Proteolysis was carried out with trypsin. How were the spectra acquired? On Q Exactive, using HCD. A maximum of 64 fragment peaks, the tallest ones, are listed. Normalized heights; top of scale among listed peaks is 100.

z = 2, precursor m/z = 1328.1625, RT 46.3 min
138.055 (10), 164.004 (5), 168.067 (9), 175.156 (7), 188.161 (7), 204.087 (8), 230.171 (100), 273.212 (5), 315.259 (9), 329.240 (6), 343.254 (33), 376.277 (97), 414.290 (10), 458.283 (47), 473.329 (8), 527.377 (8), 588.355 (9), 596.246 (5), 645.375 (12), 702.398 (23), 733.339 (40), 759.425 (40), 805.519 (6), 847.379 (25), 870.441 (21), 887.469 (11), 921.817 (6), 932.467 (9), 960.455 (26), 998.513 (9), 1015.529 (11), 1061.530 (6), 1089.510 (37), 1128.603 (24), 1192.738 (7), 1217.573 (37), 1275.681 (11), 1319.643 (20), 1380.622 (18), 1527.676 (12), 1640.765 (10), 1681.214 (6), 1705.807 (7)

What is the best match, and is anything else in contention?
(+229.16)-IDC(+57.02)DNLEQYFIQQGGGPDK(+229.16)
P(correct): 99%

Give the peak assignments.
230.171 is whole tag, 315.259 is a_1, 343.254 is b_1, 376.277 is y_1, 458.283 is b_2, 588.355 is y_3, 645.375 is y_4, 702.398 is y_5, 733.339 is b_4, 759.425 is y_6, 847.379 is b_5, 870.441 is y_7-NH3, 887.469 is y_7, 932.467 is a_6, 960.455 is b_6, 998.513 is y_8-NH3, 1015.529 is y_8, 1089.510 is b_7, 1128.603 is y_9, 1217.573 is b_8, 1275.681 is y_10, 1319.643 is precursor-NH3²⁺, 1380.622 is b_9, 1527.676 is b_10, 1640.765 is b_11